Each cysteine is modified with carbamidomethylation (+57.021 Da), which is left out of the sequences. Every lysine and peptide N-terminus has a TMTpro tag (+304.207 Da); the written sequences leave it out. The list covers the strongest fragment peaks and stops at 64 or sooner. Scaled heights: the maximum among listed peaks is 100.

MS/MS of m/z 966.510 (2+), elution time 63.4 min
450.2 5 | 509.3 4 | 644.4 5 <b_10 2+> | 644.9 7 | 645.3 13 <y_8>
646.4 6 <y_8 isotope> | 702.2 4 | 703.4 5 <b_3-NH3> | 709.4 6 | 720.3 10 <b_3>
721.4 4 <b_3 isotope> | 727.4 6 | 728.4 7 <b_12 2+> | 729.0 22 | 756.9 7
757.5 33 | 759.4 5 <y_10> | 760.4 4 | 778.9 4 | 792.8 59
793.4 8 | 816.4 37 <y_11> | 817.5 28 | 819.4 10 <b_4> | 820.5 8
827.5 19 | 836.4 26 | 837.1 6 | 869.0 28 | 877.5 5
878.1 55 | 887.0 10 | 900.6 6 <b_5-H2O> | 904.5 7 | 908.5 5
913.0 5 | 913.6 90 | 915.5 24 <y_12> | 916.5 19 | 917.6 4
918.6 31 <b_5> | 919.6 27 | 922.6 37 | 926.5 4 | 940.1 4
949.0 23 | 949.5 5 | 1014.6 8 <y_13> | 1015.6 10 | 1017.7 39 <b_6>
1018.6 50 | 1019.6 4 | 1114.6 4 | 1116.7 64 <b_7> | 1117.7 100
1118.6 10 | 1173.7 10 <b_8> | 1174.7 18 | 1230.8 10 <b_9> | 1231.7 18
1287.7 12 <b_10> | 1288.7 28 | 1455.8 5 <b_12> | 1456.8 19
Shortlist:
* HYDVVVVGGGPAGASTAA, 0.99
Modified residues: only the fixed ones
Share of listed intensity explained: 27%
Cleavages seen: 9 of 17
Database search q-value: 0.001
Protein match: FAD-binding protein (KY5_6674, A0A291QJE3)
Organism: Streptomyces formicae
Observed mass: 1931.005 Da
Order not shown by the fragments: H1-D3, P11-A12, G13-A18

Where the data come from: organism=Streptomyces formicae. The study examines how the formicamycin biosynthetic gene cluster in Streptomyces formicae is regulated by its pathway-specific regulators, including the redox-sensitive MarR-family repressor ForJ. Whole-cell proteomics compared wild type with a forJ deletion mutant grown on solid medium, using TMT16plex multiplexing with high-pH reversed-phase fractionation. Proteolysis was carried out with trypsin. Which instrument and fragmentation? Orbitrap Eclipse and CID. MS2 resolution: low (0.5 m/z tolerance).